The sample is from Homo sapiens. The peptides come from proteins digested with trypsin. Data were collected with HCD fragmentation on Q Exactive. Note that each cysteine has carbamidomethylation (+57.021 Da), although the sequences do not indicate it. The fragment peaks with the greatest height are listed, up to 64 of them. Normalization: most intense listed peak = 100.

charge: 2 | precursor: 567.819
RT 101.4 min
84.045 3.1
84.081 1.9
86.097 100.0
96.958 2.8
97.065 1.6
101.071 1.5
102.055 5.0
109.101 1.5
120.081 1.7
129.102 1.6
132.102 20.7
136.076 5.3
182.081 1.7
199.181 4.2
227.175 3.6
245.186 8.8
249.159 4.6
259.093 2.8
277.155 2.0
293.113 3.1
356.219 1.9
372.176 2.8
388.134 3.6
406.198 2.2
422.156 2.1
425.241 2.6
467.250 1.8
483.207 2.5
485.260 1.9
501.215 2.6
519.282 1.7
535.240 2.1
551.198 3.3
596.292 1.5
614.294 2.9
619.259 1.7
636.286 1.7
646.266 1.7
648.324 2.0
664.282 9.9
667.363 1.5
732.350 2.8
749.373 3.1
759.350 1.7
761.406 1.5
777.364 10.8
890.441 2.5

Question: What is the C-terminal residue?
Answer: L/I, leucine or isoleucine.

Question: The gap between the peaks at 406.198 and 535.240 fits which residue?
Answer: Gap: 129.042 | Match: glutamate (E) | Residue mass: 129.043

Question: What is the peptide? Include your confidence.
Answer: LYEEEILIL [very high, 99%]

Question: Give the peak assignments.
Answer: 132.10 y1 +L, 245.19 y2 +I, 277.16 b2 +LY, 406.20 b3 +E, 535.24 b4 +E, 664.28 b5 +E, 777.36 b6 +I, 227.18 y2-H2O, 646.27 b5-H2O, 759.35 b6-H2O, 249.16 a2, 636.29 a5, 749.37 a6, 259.09 internal-EE, 293.11 internal-YE, 356.22 internal-EIL, 372.18 internal-EEI, 388.13 internal-EEE, 422.16 internal-YEE, 485.26 internal-EEIL, 551.20 internal-YEEE, 84.05 Imm-E-H2O, 86.10 Imm-L/I, 102.06 Imm-E, 136.08 Imm-Y

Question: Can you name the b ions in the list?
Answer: b2, b3, b4, b5 and b6.

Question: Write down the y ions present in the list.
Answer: y1 and y2.

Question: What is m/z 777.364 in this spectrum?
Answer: Peak m/z 777.364 -> b6: the first 6 residues (LYEEEI), charge 1+.